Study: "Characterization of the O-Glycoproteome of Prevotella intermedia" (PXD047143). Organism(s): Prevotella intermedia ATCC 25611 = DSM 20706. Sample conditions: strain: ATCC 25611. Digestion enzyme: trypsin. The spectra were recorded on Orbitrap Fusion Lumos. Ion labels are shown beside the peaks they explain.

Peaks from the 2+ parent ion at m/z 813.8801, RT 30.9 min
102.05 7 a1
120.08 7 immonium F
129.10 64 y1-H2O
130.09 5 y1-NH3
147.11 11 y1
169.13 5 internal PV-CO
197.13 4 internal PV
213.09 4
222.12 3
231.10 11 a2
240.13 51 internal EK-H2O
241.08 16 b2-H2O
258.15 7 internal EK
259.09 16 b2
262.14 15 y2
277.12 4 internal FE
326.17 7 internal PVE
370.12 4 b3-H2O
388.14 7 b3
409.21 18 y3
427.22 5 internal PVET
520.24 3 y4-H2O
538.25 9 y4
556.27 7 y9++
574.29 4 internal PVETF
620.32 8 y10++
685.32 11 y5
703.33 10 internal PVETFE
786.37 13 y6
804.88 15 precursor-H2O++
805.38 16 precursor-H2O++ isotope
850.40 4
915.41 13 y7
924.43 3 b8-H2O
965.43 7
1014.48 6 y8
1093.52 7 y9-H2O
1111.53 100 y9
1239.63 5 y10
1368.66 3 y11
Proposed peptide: EEEKPVETFEFDK, 99%
Mods: none
Molecular formula: C73H107N15O27
Precursor error: -0.3 ppm
Share of listed intensity explained: 97%
Bonds covered: 11 of 12